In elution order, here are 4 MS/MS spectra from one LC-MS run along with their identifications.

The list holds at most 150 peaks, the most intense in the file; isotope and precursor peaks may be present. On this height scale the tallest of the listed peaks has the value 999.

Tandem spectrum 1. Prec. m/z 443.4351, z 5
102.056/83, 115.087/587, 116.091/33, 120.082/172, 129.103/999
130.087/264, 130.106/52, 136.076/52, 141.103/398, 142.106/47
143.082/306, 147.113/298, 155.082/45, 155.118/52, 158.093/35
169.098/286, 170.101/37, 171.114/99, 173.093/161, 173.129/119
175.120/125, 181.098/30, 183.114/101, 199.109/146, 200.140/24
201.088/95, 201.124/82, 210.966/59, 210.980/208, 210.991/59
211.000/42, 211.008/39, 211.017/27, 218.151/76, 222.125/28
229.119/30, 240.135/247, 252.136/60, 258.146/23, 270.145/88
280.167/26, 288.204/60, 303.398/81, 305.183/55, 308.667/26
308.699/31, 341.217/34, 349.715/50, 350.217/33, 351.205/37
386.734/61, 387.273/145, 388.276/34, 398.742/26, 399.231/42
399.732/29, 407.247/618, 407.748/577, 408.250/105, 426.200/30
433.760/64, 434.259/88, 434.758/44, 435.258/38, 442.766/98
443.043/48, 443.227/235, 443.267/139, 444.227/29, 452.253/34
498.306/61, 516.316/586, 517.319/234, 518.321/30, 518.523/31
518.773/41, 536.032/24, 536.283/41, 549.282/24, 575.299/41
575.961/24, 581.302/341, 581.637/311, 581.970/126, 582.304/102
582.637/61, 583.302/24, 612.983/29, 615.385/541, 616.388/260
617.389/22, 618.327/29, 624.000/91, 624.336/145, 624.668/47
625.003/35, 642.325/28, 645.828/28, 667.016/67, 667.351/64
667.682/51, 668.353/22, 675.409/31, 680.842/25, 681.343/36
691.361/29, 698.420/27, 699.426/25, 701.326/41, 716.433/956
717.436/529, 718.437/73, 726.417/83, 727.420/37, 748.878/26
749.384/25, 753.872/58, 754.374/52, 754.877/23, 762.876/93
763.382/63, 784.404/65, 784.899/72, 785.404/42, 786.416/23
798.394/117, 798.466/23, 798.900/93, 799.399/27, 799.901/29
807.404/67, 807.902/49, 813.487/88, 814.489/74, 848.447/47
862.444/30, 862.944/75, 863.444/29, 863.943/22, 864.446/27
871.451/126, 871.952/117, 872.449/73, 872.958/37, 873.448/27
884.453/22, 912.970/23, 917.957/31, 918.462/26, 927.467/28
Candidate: AAAEKPAGRPMRYPYTFSAK via the M+1 peak
Confidence: 0.99
Chemical formula: C100H154N28O27S; Neutral mass: 2212.139 Da (M+1 peak)
Peak labels:
ion	m/z
imm E	102.056
a2	115.087
a2 iso1	116.091
imm F	120.082
y1-H2O	129.103
y1-NH3	130.087
y1-H2O iso1	130.106
imm Y	136.076
b2	143.082
y1	147.113
y2-H2O	200.140
y2-NH3	201.124
y2	218.151
y3	305.183
y4	452.253
y15+++	581.302
y15+++ iso1	581.637
y15+++ iso2	581.970
y15+++ iso3	582.304
y16+++	624.000
y16+++ iso1	624.336
y16+++ iso2	624.668
y16+++ iso3	625.003
y17+++	667.016
y17+++ iso1	667.351
y17+++ iso2	667.682
y11++	680.842
y11++ iso1	681.343
b13-H2O++	691.361
y15-H2O++	862.444
y15-NH3++	862.944
y15-NH3++ iso1	863.444
y15-NH3++ iso2	863.943
y15-NH3++ iso3	864.446
y15++	871.451
y15++ iso1	871.952
y15++ iso2	872.449
y15++ iso3	872.958

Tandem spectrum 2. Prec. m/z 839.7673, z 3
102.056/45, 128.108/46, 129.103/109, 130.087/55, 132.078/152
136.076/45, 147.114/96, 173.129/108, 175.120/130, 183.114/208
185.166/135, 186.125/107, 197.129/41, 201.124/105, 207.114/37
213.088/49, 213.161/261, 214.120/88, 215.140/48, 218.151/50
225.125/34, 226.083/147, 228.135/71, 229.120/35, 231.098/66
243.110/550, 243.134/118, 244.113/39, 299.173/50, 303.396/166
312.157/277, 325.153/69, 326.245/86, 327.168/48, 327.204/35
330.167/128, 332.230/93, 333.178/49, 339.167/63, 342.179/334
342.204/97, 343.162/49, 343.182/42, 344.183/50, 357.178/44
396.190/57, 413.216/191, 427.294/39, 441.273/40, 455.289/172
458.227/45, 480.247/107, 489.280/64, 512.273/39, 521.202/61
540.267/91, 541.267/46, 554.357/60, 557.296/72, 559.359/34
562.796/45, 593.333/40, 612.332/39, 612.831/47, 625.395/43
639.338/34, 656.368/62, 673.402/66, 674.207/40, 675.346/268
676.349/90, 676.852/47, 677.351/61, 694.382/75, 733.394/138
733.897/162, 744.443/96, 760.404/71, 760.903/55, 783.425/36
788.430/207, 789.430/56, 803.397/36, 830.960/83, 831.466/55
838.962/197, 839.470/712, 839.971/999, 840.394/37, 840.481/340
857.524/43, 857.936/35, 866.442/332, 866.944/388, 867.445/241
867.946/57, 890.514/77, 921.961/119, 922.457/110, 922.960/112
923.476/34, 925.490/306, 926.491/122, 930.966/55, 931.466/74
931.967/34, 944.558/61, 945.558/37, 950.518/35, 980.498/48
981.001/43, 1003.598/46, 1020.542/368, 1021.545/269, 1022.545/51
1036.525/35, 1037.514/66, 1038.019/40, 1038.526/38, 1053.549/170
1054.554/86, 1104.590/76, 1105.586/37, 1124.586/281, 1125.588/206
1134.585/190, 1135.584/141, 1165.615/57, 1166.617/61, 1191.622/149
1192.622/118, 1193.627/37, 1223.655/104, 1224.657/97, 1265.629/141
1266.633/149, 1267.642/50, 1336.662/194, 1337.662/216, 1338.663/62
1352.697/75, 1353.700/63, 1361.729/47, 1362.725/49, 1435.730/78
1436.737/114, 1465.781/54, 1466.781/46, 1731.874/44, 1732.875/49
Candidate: VTELNVEPDGTGLSC(cam)SLANNIGKK via the M+1 peak
Confidence: 0.99
Chemical formula: C105H178N30O39S; Neutral mass: 2516.280 Da (M+1 peak)
Peak labels:
ion	m/z
imm E	102.056
y1-H2O	129.103
y1-NH3	130.087
y1	147.114
a2	173.129
b2-H2O	183.114
b2	201.124
internal-LAN	299.173
b3-H2O	312.157
internal-NVE-H2O	325.153
internal-LNV	327.204
b3	330.167
y3	332.230
internal-ELN-H2O	339.167
internal-NNI	342.179
internal-NVE	343.162
internal-NNI iso1	343.182
internal-TEL	344.183
internal-ELN	357.178
internal-LANN	413.216
internal-TELN	458.227
b5-NH3	540.267
internal-PDGTGL	541.267
b5	557.296
y5	559.359
b6-NH3	639.338
b6	656.368
y6	673.402
y7	744.443
y15++	760.404
y15++ iso1	760.903
y8	857.524
y17++	866.442
y17++ iso1	866.944
y17++ iso2	867.445
y17++ iso3	867.946
y18-H2O++	921.961
y18-H2O++ iso1	922.457
y18-H2O++ iso2	922.960
y18++	930.966
y18++ iso1	931.466
y18++ iso2	931.967
y9	944.558
y9 iso1	945.558
y19++	980.498
y19++ iso1	981.001
y20++	1037.514
y20++ iso1	1038.019
y20++ iso2	1038.526
y10	1104.590
y10 iso1	1105.586
y11	1191.622
y11 iso1	1192.622
y11 iso2	1193.627
y13	1361.729
y13 iso1	1362.725
y17	1731.874
y17 iso1	1732.875

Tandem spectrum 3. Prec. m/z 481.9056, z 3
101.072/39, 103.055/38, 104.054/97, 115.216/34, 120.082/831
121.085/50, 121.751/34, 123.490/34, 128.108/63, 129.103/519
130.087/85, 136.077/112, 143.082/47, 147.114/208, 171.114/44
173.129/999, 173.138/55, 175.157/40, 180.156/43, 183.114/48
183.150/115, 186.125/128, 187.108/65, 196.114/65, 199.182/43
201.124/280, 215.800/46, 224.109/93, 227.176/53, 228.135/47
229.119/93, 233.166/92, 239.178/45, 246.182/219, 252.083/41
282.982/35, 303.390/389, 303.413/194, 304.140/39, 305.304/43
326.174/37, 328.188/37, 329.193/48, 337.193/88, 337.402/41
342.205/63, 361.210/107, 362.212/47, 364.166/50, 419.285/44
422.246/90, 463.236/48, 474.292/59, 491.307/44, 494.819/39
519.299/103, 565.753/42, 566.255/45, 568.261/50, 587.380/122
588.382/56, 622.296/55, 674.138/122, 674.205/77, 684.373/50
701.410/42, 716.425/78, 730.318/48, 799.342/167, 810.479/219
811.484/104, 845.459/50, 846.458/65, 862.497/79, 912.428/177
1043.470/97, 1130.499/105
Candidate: SILSMINAEVGC(cam)K with a sodium ion in place of a proton (+21.982 Da); the site is not settled
Confidence: 0.90
Neutral mass: 1442.695 Da
Peak labels:
ion	m/z
imm M	104.054
y1-H2O	129.103
y1-NH3	130.087
y1	147.114
a2	173.129
b2-H2O	183.114
b2	201.124
y3	364.166
y4	463.236
y10++	565.753
y10++ iso1	566.255
y11++	622.296
y7	799.342
y8	912.428
y9	1043.470
y10	1130.499

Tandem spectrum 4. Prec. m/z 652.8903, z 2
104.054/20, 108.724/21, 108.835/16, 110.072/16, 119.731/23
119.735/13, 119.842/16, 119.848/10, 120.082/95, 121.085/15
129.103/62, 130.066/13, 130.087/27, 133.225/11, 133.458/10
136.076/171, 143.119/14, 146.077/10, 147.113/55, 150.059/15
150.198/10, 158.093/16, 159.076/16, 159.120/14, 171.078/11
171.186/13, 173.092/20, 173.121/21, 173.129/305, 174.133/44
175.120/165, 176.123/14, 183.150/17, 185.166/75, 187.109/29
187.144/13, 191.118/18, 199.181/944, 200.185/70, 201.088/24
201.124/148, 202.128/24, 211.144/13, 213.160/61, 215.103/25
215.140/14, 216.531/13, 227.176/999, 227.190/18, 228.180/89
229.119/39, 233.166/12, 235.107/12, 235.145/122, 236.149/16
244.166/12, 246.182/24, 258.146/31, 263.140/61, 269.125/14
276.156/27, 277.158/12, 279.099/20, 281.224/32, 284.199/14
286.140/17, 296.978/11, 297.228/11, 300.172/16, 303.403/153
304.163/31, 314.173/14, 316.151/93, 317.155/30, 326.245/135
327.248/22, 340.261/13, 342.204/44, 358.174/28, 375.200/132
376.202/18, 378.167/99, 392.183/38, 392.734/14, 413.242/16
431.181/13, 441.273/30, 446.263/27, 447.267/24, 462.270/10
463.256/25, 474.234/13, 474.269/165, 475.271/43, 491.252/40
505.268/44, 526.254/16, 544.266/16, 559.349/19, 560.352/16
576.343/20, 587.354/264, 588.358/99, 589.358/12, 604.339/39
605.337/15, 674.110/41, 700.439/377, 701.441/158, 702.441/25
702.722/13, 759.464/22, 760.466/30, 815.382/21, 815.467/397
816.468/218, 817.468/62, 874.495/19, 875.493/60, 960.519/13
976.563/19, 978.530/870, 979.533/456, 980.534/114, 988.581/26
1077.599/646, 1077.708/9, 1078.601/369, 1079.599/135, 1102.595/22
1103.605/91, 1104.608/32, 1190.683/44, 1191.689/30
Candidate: LLVYDILVAER via the M+1 peak
Confidence: 0.99
Chemical formula: C61H102N14O17; Neutral mass: 1303.766 Da (M+1 peak)
Peak labels:
ion	m/z
imm Y	136.076
y1-NH3	158.093
internal-AE-CO	173.092
y1	175.120
y1 iso1	176.123
internal-LV-CO	185.166
a2	199.181
a2 iso1	200.185
internal-AE	201.088
internal-DI-CO	201.124
internal-DI-CO iso1	202.128
internal-LV	213.160
b2	227.176
b2 iso1	228.180
internal-DI	229.119
internal-VY-CO	235.145
internal-VY-CO iso1	236.149
internal-VY	263.140
internal-YD	279.099
internal-LVA	284.199
y2	304.163
b3	326.245
b3 iso1	327.248
internal-DIL	342.204
y3-NH3	358.174
y3	375.200
y3 iso1	376.202
internal-VYD	378.167
internal-YDI	392.183
internal-LVAE	413.242
internal-DILV	441.273
y4	474.269
y4 iso1	475.271
internal-LVYD	491.252
internal-YDIL	505.268
a5	576.343
y5	587.354
y5 iso1	588.358
y5 iso2	589.358
b5	604.339
b5 iso1	605.337
y6	700.439
y6 iso1	701.441
y6 iso2	702.441
y7	815.467
y7 iso1	816.468
y7 iso2	817.468
y8-H2O	960.519
y8	978.530
y8 iso1	979.533
y8 iso2	980.534
y9	1077.599
y9 iso1	1078.601
y9 iso2	1079.599
y10	1190.683
y10 iso1	1191.689

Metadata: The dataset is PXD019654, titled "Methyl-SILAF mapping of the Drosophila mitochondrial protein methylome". The analysed material came from Drosophila melanogaster. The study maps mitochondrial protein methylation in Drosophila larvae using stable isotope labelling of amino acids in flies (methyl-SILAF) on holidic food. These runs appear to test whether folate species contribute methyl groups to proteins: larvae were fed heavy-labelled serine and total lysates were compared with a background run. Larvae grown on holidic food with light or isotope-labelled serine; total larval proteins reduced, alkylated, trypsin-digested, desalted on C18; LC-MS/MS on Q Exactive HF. The digesting enzyme was trypsin. Method used for fragmentation: HCD.